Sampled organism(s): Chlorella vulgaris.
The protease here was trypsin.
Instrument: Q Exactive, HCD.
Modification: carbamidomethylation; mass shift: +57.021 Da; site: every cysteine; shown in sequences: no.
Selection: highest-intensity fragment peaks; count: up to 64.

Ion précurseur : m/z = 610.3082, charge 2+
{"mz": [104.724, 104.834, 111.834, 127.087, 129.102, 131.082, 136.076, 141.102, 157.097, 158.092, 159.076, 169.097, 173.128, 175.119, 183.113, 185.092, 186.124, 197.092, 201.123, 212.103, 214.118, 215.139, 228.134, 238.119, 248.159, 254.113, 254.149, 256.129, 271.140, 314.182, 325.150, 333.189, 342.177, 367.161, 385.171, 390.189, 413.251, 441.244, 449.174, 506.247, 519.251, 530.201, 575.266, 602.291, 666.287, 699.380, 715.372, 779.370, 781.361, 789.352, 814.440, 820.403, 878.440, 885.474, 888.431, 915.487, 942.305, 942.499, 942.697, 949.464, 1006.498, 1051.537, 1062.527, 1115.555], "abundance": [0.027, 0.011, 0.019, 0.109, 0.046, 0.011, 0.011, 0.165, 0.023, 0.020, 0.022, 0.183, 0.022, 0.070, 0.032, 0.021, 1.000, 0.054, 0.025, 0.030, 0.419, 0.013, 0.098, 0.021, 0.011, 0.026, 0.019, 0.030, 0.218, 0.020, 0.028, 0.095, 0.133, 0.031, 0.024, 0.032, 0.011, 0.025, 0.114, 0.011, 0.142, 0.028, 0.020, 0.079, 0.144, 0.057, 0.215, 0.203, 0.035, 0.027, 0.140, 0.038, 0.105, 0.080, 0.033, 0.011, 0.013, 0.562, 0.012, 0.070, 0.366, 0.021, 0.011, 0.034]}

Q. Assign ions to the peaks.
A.
m/z 175.12: y1 +R
m/z 333.19: y3 +GT
m/z 519.25: y5 +GE
m/z 666.29: y6 +M[Oxidation]
m/z 779.37: y7 +L
m/z 390.19: y7 2+
m/z 878.44: y8 +V
m/z 1006.50: y10 +GA
m/z 214.12: b2 +NV
m/z 271.14: b3 +G
m/z 342.18: b4 +A
m/z 441.24: b5 +V
m/z 158.09: y1-NH3
m/z 602.29: y6-CH4SO
m/z 715.37: y7-CH4SO
m/z 814.44: y8-CH4SO
m/z 885.47: y9-CH4SO
m/z 942.50: y10-CH4SO
m/z 197.09: b2-NH3
m/z 254.11: b3-NH3
m/z 325.15: b4-NH3
m/z 186.12: a2
m/z 314.18: a4
m/z 413.25: a5
m/z 129.10: internal VG-CO
m/z 131.08: internal GT-CO
m/z 157.10: internal VG
m/z 159.08: internal GT
m/z 228.13: internal VGA

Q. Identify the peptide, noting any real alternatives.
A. NVGAVLM[Oxidation]GEGTR
Probability: 0.99

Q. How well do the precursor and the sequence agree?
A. The m/z calculates to 610.3086, so the error is -0.7 ppm.

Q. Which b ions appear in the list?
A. b2, b3, b4 and b5.